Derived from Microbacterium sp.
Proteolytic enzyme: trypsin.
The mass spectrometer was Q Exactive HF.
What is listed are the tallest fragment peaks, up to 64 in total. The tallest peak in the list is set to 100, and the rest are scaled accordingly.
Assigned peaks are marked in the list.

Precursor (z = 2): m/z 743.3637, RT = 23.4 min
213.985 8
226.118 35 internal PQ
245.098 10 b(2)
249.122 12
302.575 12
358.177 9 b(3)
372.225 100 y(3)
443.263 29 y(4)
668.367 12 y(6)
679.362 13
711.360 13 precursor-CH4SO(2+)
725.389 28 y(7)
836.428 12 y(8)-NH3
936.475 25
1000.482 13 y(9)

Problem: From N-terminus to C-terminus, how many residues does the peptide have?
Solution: It has 13 residues.

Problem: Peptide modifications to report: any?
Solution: Yes. To be listed: oxidation on M1 and oxidation on M5.

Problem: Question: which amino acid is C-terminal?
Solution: K (lysine).

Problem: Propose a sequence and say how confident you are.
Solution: M(ox)PLQM(ox)QGPQAPQK
How sure: 0.99